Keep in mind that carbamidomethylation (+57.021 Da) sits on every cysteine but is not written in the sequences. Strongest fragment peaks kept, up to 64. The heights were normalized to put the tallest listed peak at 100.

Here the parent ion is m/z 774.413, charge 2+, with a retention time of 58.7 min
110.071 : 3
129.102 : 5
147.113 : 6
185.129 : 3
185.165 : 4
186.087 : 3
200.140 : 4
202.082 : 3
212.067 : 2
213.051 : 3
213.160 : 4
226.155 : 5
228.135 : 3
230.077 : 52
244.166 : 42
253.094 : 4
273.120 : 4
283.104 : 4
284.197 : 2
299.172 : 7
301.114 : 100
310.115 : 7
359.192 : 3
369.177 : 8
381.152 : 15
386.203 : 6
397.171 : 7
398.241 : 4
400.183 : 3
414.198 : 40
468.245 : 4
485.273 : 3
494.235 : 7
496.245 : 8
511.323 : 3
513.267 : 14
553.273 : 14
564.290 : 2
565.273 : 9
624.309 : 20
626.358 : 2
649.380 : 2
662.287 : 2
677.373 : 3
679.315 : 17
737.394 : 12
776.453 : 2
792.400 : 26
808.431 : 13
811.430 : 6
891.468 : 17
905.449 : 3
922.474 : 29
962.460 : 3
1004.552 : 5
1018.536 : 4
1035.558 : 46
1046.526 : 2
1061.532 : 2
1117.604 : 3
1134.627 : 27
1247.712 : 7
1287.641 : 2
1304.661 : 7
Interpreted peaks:
147.11	y1 +K
244.17	y2 +P
359.19	y3 +D
553.27	y5 +GH
624.31	y6 +A
737.39	y7 +I
808.43	y8 +A
922.47	y9 +N
1035.56	y10 +L
1134.63	y11 +V
1247.71	y12 +L
230.08	b2 +DN
301.11	b3 +A
414.20	b4 +L
513.27	b5 +V
811.43	b8 +LNA
1304.66	b13
129.10	y1-H2O
226.16	y2-H2O
905.45	y9-NH3
1018.54	y10-NH3
1117.60	y11-NH3
212.07	b2-H2O
213.05	b2-NH3
283.10	b3-H2O
397.17	b4-NH3
1287.64	b13-NH3
202.08	a2
273.12	a3
386.20	a4
485.27	a5
185.13	AL internal
185.17	LV-CO internal
186.09	NA internal
200.14	LN-CO internal
213.16	LV internal
228.14	LN internal
253.09	HD internal
284.20	ALV internal
299.17	NAL internal
310.12	GHD internal
381.15	AGHD internal
398.24	NALV internal
110.07	imm H
Best hit: DNALVLNAIAGHDPK
Match probability: 99%
Competing matches: none found
Elemental formula: C67H110N20O22 | Share of listed intensity explained: 81% | Backbone bonds with an ion: 12 of 14 | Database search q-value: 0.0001 | Protein: Glutamyl-tRNA(Gln) amidotransferase subunit A (gatA, A0A857DIK4) | Taxon: Dehalobacter restrictus | Measured neutral mass: 1546.811 Da | Residues the ladder does not order: D1-N2, G11-H12

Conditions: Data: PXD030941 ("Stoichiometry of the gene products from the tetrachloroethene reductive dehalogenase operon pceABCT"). Source organism: Dehalobacter restrictus. Digestion was done with trypsin. Fragmentation by HCD; spectra measured on Orbitrap Exploris 480.